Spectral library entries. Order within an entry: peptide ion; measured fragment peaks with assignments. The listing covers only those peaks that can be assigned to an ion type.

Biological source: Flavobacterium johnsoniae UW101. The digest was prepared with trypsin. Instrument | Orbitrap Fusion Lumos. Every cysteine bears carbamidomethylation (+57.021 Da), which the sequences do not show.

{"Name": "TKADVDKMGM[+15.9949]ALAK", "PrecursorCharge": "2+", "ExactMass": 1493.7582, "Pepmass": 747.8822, "data": [[129.1012,100,"y1-H2O"],[130.0852,9,"y1-NH3"],[147.1117,18,"y1"],[200.1377,7,"y2-H2O"],[212.1386,9,"b2-H2O"],[218.1488,29,"y2"],[230.1488,30,"b2"],[283.1751,10,"b3-H2O"],[301.1857,12,"b3"],[331.2328,7,"y3"],[416.2118,14,"b4"],[515.2773,11,"b5"],[542.3295,9,"y6-CH4SO"],[601.3125,10,"y12-CH4SO²⁺"],[606.3245,9,"y6"],[630.3078,9,"b6"],[633.3127,15,"y12²⁺"],[673.3668,11,"y7-CH4SO"],[715.8839,31,"precursor-CH4SO²⁺"],[737.3617,8,"y7"],[801.4613,11,"y8-CH4SO"],[865.4581,8,"y8"],[866.4583,8,"y8 13C"],[916.4870,21,"y9-CH4SO"],[980.4819,16,"y9"],[1079.5518,7,"y10"],[1130.5851,10,"y11-CH4SO"],[1131.5824,12,"y11-CH4SO 13C"],[1194.5762,8,"y11"],[1195.5773,8,"y11 13C"],[1201.6202,32,"y12-CH4SO"],[1213.6177,8,"b12-CH4SO"],[1265.6152,16,"y12"]]}
Confidence: very likely, 95%

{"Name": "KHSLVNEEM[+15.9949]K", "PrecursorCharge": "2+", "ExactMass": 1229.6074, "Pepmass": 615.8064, "data": [[129.1013,82,"y1-H2O"],[130.0851,8,"y1-NH3"],[147.1118,18,"y1"],[230.1488,21,"y2-CH4SO"],[266.1599,39,"b2"],[294.1466,44,"y2"],[353.1917,13,"b3"],[437.2463,14,"int(HSLV)"],[519.7616,84,"y9-CH4SO²⁺"],[542.7557,37,"b9²⁺"],[551.7608,78,"y9²⁺"],[583.8070,22,"precursor-CH4SO²⁺"],[666.2725,22,"y5"],[765.3440,22,"y6"],[814.4237,23,"y7-CH4SO"],[878.4218,20,"y7"],[901.4563,100,"y8-CH4SO"],[937.4680,21,"b8"],[965.4555,77,"y8"],[1020.4987,12,"b9-CH4SO"],[1038.5138,31,"y9-CH4SO"],[1102.5076,21,"y9"]]}
Confidence: near certain, 99%